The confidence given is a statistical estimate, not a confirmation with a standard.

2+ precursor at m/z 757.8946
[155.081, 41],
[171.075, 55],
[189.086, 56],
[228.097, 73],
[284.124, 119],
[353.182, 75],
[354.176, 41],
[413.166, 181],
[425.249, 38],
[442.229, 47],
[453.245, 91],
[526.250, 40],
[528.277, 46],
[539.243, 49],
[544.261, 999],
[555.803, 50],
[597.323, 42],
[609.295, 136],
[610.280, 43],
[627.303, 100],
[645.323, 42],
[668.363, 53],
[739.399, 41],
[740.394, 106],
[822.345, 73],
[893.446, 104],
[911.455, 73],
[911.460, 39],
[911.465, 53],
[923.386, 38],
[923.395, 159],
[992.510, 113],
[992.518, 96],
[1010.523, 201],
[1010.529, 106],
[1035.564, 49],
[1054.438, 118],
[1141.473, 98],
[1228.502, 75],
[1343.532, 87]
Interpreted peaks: 155.08 = b2, 354.18 = b5, 453.25 = b6, 911.46 = b11, 1010.53 = b12, 189.09 = y2-H2O, 893.45 = b11-H2O, 992.52 = b12-H2O, 425.25 = a6
Ranked matches:
1. GPAGAVTVGNSVVAAGST	highly likely, 90%
Modifications: none
Calculated mass: 1513.7736 Da
Backbone bonds with an ion: 5 of 17
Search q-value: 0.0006
Order not shown by the fragments: G1-P2, A3-A5, T7-S11, V13-T18

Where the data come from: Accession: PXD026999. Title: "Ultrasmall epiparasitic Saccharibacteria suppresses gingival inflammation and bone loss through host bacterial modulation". Biological source: Schaalia odontolytica. Sample details: material: cell wall; medium: brain heart infusion (BHI) broth; time: 24 h growth; extract: mutanolysin-released cell wall proteins. Protease for the digest: trypsin. Acquired on Orbitrap Fusion.